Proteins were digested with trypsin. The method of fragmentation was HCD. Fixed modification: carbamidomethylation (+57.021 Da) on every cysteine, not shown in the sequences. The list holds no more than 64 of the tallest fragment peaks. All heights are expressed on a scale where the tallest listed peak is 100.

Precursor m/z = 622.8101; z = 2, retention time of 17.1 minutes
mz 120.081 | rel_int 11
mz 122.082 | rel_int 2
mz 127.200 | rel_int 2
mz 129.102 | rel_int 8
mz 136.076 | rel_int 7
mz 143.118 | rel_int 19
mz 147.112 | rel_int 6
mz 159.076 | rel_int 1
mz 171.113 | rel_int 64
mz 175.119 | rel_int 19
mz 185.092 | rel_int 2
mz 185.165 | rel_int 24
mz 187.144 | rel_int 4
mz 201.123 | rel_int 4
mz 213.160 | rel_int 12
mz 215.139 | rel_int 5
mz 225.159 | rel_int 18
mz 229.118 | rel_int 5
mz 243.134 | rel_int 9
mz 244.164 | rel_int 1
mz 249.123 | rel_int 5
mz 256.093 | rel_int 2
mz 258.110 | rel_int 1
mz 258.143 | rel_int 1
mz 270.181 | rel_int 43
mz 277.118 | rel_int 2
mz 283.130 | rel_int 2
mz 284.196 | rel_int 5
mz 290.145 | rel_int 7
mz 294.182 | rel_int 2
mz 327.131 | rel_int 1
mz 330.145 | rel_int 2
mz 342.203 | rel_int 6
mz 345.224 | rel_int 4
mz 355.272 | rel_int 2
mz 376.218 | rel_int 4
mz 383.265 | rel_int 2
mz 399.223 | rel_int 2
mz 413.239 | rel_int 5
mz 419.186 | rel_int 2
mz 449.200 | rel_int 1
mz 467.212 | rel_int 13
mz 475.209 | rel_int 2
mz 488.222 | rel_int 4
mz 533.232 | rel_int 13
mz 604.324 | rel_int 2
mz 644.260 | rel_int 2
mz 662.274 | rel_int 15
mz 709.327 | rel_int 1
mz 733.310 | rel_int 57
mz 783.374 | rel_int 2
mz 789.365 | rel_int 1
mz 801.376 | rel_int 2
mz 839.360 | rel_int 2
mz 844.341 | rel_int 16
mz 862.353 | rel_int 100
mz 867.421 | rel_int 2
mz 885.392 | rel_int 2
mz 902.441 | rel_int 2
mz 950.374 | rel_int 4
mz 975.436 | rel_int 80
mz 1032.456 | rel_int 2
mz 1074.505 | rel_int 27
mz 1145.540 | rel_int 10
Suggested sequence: VAVIEAENEDR [near certain, 99%]
PTMs: none; Elemental formula: C51H85N15O21; Calculated mass: 1243.6044 Da; Backbone bonds with an ion: 10 of 10; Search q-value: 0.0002; Neutral mass: 1243.606 Da; Residues the ladder does not order: none
What each peak is:
- 862.353: y7
- 975.436: y8
- 171.113: b2
- 733.310: y6
- 270.181: b3
- 1074.505: y9
- 185.165: VI-CO internal
- 175.119: y1
- 143.118: a2
- 844.341: y7-H2O
- 662.274: y5
- 533.232: y4
- 213.160: VI internal
- 1145.540: y10
- 243.134: IE internal
- 290.145: y2
- 342.203: VIE internal
- 215.139: IE-CO internal
- 413.239: AVIE internal
- 284.196: AVI internal
- 488.222: y8++
- 355.272: a4
- 383.265: b4
- 644.260: y5-H2O
- 419.186: y3